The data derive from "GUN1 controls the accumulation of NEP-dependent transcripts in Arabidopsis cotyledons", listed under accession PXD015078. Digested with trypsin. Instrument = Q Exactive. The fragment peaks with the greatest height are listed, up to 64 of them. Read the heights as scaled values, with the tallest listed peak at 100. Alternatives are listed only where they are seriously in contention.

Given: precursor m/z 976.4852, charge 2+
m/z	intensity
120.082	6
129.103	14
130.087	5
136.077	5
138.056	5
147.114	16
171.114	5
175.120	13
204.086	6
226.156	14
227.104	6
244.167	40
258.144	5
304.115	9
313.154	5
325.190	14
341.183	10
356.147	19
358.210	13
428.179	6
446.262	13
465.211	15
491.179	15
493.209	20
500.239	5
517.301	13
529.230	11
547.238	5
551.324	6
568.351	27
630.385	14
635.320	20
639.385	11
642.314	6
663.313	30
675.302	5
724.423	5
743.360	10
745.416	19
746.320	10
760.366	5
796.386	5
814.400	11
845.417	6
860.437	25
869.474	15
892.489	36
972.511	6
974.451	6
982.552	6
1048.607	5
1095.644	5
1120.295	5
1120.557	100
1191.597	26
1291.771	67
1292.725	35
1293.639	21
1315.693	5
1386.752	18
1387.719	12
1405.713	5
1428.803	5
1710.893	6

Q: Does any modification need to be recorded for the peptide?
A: Yes. What should be reported: deamidation on N12.

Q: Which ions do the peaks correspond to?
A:
- y1 +K, 147.114
- y4 +AVE, 446.262
- y5 +A, 517.301
- y6 +I, 630.385
- y7 +D, 745.416
- y8 +N(deam), 860.437
- y10 +PY, 1120.557
- y11 +A, 1191.597
- y13 +LT, 1405.713
- b6, 547.238
- y1-H2O, 129.103
- y1-NH3, 130.087
- y2-H2O, 258.144
- y13-H2O, 1387.719
- b4-H2O, 313.154
- b5-H2O, 428.179
- b6-H2O, 529.230
- b7-H2O, 642.314
- b8-H2O, 743.360
- b9-H2O, 814.400
- TSD internal, 304.115
- PYN(deam)D internal, 491.179
- PYN(deam)DIA internal, 675.302
- imm(Y), 136.077

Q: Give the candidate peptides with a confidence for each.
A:
  AATSDTLTAPYN(deam)DIAAVEK - very high

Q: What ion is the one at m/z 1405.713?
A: The peak at m/z 1405.713 is assigned to y13, which represents the last 13 residues (LTAPYNDIAAVEK), charge 1+.

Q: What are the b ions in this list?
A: b6.